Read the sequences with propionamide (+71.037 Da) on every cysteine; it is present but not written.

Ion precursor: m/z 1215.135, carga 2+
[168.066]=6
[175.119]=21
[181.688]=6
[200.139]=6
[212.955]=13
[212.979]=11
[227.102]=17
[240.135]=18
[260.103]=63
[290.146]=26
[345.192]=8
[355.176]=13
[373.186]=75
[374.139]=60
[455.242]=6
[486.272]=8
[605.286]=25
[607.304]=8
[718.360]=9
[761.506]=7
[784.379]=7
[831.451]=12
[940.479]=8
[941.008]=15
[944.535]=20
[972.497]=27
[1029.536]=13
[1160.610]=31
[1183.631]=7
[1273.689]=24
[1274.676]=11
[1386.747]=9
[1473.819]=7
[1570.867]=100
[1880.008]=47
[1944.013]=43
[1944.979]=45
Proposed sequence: GW[Oxidation]ILPEM[Oxidation]PSLITDILLSLDDR, probability 70%
Peak identities: y1 (175.119) | y2 (290.146) | y5 (605.286) | y6 (718.360) | y7 (831.451) | y8 (944.535) | y10 (1160.610) | y11 (1273.689) | y13 (1473.819) | y14 (1570.867) | y17 (1944.013) | y17(2+) (972.497) | b2 (260.103) | b3 (373.186) | b4 (486.272) | y17-CH4SO (1880.008) | b3-H2O (355.176) | a3 (345.192) | int. PE (227.102) | int. PEM[Oxidation] (374.139)

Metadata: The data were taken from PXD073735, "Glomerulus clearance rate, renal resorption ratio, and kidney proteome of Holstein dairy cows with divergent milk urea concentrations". Sampled organism(s): Bos taurus. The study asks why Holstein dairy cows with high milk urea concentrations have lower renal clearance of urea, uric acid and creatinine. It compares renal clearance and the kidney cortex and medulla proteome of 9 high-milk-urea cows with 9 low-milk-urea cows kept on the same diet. Sample conditions: strain: German Holstein; material: kidney cortex and medulla; medium: total mixed ration, 15% crude protein. Enzyme used for proteolysis: trypsin. Measurements were performed with Q Exactive HF as the instrument.